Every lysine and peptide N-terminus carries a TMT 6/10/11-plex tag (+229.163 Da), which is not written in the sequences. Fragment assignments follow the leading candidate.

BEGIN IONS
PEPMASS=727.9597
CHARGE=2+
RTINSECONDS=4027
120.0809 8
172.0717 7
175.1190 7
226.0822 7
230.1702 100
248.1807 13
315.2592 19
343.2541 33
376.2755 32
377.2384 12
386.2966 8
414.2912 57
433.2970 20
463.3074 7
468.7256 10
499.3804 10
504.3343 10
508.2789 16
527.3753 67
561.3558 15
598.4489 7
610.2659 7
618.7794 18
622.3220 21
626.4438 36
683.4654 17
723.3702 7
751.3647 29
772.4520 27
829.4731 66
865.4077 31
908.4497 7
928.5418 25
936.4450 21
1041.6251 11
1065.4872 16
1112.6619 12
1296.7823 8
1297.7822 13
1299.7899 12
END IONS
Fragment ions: 172.0717 is internal NG; 230.1702 is whole tag; 315.2592 is a1; 343.2541 is b1; 376.2755 is y1; 386.2966 is a2; 414.2912 is b2; 433.2970 is y2; 499.3804 is a3; 504.3343 is y3; 527.3753 is b3; 561.3558 is y4; 598.4489 is a4; 626.4438 is b4; 683.4654 is b5; 772.4520 is y6; 829.4731 is y7; 928.5418 is y8; 1041.6251 is y9; 1112.6619 is y10
Top hit: LALVGPNGAGK
Estimated confidence: 99%
Modified residues: only the fixed ones
Elemental formula: C60[13C]8H117N15[15N]2O17
Intensity explained: 68%
Cleavages seen: 9 of 10

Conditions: Biological source: Drosophila melanogaster. Conditions of this sample: run type: fraction series; strain: w1118; material: thorax (skeletal muscle), male; mixed conditions: age 1 week and 8 weeks; fraction: 13. The protein sample was treated with trypsin for digestion. MS instrument: Orbitrap Fusion | fragmentation: HCD.